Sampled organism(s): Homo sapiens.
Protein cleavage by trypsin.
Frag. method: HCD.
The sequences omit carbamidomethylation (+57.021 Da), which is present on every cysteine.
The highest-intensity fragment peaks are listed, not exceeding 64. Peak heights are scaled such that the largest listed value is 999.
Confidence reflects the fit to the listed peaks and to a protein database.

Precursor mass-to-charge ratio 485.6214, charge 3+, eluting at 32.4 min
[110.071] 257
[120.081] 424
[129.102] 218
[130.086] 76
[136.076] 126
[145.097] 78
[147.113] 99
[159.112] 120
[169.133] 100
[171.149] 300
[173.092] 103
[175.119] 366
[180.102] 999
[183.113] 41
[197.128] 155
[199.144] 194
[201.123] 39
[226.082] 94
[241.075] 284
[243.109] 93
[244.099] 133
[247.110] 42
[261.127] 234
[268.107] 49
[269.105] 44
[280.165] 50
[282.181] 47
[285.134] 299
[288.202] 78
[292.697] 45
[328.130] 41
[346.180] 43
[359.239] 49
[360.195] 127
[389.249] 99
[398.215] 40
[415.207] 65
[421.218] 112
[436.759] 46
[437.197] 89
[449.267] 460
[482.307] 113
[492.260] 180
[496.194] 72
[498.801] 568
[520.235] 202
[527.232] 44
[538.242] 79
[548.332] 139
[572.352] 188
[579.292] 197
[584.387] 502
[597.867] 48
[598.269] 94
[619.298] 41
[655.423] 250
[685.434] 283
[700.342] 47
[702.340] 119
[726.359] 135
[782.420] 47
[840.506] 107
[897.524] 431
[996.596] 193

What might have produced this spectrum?
LM(ox)VVVGGQAPKAIR
Conf.: almost certain, 99%

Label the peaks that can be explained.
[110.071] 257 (unknown)
[120.081] 424 (unknown)
[129.102] 218 (unknown)
[130.086] 76 (unknown)
[136.076] 126 (unknown)
[145.097] 78 (unknown)
[147.113] 99 (unknown)
[159.112] 120 (unknown)
[169.133] 100 (unknown)
[171.149] 300 (unknown)
[173.092] 103 (unknown)
[175.119] 366 (y(1))
[180.102] 999 (unknown)
[183.113] 41 (unknown)
[197.128] 155 (b(2)-CH4SO)
[199.144] 194 (unknown)
[201.123] 39 (unknown)
[226.082] 94 (unknown)
[241.075] 284 (unknown)
[243.109] 93 (internal GGQ)
[244.099] 133 (unknown)
[247.110] 42 (unknown)
[261.127] 234 (b(2))
[268.107] 49 (unknown)
[269.105] 44 (unknown)
[280.165] 50 (unknown)
[282.181] 47 (unknown)
[285.134] 299 (unknown)
[288.202] 78 (y(2))
[292.697] 45 (y(5)++)
[328.130] 41 (unknown)
[346.180] 43 (internal M(ox)VV)
[359.239] 49 (y(3))
[360.195] 127 (b(3))
[389.249] 99 (unknown)
[398.215] 40 (unknown)
[415.207] 65 (unknown)
[421.218] 112 (unknown)
[436.759] 46 (unknown)
[437.197] 89 (unknown)
[449.267] 460 (y(9)++)
[482.307] 113 (unknown)
[492.260] 180 (unknown)
[496.194] 72 (unknown)
[498.801] 568 (y(10)++)
[520.235] 202 (unknown)
[527.232] 44 (unknown)
[538.242] 79 (unknown)
[548.332] 139 (y(11)++)
[572.352] 188 (unknown)
[579.292] 197 (unknown)
[584.387] 502 (y(5))
[597.867] 48 (y(12)++)
[598.269] 94 (unknown)
[619.298] 41 (unknown)
[655.423] 250 (y(6))
[685.434] 283 (unknown)
[700.342] 47 (unknown)
[702.340] 119 (unknown)
[726.359] 135 (unknown)
[782.420] 47 (b(8)-H2O)
[840.506] 107 (y(8))
[897.524] 431 (y(9))
[996.596] 193 (y(10))